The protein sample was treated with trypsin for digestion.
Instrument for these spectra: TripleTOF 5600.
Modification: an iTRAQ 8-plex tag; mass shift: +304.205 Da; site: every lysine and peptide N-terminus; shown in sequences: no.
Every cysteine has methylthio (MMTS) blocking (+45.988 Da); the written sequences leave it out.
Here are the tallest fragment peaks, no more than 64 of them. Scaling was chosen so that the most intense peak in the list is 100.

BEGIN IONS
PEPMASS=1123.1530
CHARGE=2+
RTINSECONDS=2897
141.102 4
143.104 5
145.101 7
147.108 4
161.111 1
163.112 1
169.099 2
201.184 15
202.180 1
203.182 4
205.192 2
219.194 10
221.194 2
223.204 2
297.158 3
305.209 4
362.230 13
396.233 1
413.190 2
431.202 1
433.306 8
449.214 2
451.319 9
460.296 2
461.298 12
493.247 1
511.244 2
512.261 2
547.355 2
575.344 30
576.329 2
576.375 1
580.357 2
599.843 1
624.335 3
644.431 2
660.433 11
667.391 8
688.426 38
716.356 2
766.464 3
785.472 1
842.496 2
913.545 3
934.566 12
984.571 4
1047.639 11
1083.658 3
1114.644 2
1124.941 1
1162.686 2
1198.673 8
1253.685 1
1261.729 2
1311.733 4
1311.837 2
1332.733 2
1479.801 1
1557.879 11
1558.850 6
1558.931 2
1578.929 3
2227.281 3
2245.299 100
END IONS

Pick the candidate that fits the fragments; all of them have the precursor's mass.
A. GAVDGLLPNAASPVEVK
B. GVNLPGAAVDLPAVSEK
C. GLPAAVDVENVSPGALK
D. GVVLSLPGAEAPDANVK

B (GVNLPGAAVDLPAVSEK). How many b and y ions match? 2 for A, 20 for B, 2 for C and 3 for D.

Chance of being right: 0.99
Fragment annotation: {"451.32": "y1", "580.36": "y2", "667.39": "y3", "766.46": "y4", "934.57": "y6", "1047.64": "y7", "1261.73": "y9", "1557.88": "y13", "362.23": "b1", "461.30": "b2", "575.34": "b3", "688.43": "b4", "785.47": "b5", "842.50": "b6", "913.55": "b7", "984.57": "b8", "1083.66": "b9", "1198.67": "b10", "1311.73": "b11", "1578.93": "b14", "433.31": "a2", "547.36": "a3", "660.43": "a4", "1114.64": "prec-17^2", "2245.30": "prec", "297.16": "internal PGAA"}